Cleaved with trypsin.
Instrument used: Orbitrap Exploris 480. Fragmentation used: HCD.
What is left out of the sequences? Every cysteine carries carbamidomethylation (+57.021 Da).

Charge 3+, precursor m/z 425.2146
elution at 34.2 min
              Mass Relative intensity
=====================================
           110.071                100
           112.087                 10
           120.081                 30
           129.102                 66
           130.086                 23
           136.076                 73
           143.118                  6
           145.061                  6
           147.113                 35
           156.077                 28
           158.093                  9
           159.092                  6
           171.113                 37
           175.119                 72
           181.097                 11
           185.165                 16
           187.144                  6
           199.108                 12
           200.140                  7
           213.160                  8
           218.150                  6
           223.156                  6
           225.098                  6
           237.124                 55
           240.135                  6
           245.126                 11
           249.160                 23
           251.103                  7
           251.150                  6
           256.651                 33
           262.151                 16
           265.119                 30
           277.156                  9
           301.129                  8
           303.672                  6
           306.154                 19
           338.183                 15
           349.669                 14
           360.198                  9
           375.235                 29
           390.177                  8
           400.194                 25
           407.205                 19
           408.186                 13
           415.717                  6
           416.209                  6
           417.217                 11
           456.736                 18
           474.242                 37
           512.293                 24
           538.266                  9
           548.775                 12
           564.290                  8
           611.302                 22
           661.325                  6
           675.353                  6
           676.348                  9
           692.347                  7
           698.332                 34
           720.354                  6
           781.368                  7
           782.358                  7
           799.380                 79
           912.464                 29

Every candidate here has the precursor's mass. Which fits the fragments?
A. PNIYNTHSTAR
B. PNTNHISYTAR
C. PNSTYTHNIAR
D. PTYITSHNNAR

Option D: PTYITSHNNAR. Matched b and y ions stand at 1 for A, 1 for B, 1 for C and 13 for D.

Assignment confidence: secure
Assignments: 110.07 is imm(H), 112.09 is imm(R-NH3), 136.08 is imm(Y), 158.09 is y1-NH3, 171.11 is a2, 175.12 is y1, 181.10 is b2-H2O, 199.11 is b2, 225.10 is SH internal, 237.12 is TY-CO internal, 249.16 is YI-CO internal, 265.12 is TY internal, 277.16 is YI internal, 306.15 is y5^2, 349.67 is y6^2, 360.20 is y3, 400.19 is y7^2, 456.74 is y8^2, 474.24 is y4, 538.27 is y9^2, 611.30 is y5, 698.33 is y6, 781.37 is y7-H2O, 782.36 is y7-NH3, 799.38 is y7, 912.46 is y8